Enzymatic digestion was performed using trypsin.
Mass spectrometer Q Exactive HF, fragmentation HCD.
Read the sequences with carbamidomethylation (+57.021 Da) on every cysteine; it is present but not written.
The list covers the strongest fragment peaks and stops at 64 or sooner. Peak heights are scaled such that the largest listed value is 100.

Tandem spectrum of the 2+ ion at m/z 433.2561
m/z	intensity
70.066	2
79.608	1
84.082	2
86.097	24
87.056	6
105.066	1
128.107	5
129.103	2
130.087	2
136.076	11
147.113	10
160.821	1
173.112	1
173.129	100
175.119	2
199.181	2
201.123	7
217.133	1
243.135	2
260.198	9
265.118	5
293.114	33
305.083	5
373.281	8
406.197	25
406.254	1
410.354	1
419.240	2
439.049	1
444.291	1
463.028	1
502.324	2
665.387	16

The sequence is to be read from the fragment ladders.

The precursor appears at m/z 433.2561 with charge 2+; its neutral mass is 864.498 Da.

Here is the y series, read from the C-terminus and starting from water plus a proton (19.018):
y1 147.113: +128.095 = K
y2 260.198: +113.085 = L/I
y3 373.281: +113.083 = L/I
y4 502.324: +129.043 = E
y5 665.387: +163.063 = Y
MH+ exceeds the last y ion by 200.12, corresponding to tentatively L/I + S, or T + V, order unknown

Partial sequence: [200.12 Da]YELLK. Mass does not tell L from I, so L stands for either.

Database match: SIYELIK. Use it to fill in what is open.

The gap of 200.12 is SI, calculated 200.116.
The peptide's calculated mass is 864.496 Da.

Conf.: 0.99
Identified fragments: 84.082 imm(K-NH3), 86.097 imm(L/I), 129.103 y1-H2O, 130.087 y1-NH3, 136.076 imm(Y), 147.113 y1, 173.129 a2, 201.123 b2, 243.135 internal EL, 260.198 y2, 265.118 internal YE-CO, 293.114 internal YE, 373.281 y3, 406.197 internal IYE, 502.324 y4, 665.387 y5